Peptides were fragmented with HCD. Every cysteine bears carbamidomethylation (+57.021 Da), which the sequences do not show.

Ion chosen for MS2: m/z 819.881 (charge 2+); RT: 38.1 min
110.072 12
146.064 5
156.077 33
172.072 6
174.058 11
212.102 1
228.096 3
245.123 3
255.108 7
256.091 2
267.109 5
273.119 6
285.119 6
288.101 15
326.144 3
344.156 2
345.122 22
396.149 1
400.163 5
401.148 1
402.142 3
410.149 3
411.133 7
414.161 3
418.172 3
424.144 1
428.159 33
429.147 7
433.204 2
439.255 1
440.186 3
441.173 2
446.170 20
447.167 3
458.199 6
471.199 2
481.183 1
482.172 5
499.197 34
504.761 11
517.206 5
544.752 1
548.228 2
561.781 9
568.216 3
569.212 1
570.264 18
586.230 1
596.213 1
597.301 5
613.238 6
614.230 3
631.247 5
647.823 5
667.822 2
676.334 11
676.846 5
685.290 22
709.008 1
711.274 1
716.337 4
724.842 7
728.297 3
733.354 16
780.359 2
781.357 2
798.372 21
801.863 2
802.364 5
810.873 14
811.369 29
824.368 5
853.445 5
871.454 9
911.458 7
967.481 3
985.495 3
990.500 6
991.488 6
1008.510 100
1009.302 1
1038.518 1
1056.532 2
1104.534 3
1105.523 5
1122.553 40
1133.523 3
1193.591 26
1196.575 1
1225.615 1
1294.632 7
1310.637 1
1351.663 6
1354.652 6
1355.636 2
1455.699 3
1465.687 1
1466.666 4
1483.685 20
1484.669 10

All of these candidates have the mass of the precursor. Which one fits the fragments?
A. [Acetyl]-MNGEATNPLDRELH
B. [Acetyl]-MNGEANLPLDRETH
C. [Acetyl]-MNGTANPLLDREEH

(C)
Matches among the b and y ions: 11 for A, 11 for B and 28 for C.

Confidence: high, 99%
Labelled peaks: [(156.077, "y1 +H"), (285.119, "y2 +E"), (414.161, "y3 +E"), (570.264, "y4 +R"), (685.290, "y5 +D"), (798.372, "y6 +L"), (911.458, "y7 +L"), (1008.510, "y8 +P"), (504.761, "y8^2"), (1122.553, "y9 +N"), (561.781, "y9^2"), (1193.591, "y10 +A"), (597.301, "y10^2"), (1294.632, "y11 +T"), (647.823, "y11^2"), (1351.663, "y12 +G"), (676.334, "y12^2"), (1465.687, "y13 +N"), (733.354, "y13^2"), (174.058, "b1 +[Acetyl]-M"), (288.101, "b2 +N"), (345.122, "b3 +G"), (446.170, "b4 +T"), (517.206, "b5 +A"), (631.247, "b6 +N"), (728.297, "b7 +P"), (1354.652, "b12"), (1483.685, "b13 +E"), (267.109, "y2-18"), (396.149, "y3-18"), (780.359, "y6-18"), (990.500, "y8-18"), (991.488, "y8-17"), (1104.534, "y9-18"), (1105.523, "y9-17"), (667.822, "y12-17^2"), (724.842, "y13-17^2"), (428.159, "b4-18"), (429.147, "b4-17"), (499.197, "b5-18"), (613.238, "b6-18"), (614.230, "b6-17"), (711.274, "b7-17"), (824.368, "b8-17"), (1466.666, "b13-17"), (146.064, "a1"), (418.172, "a4"), (1455.699, "a13"), (810.873, "precursor-18^2"), (811.369, "precursor-17^2"), (172.072, "internal NG"), (212.102, "internal NP"), (255.108, "internal NGT-18"), (273.119, "internal NGT"), (344.156, "internal NGTA"), (439.255, "internal PLLD"), (110.072, "immonium H"), (781.357, "y6-18 13C")]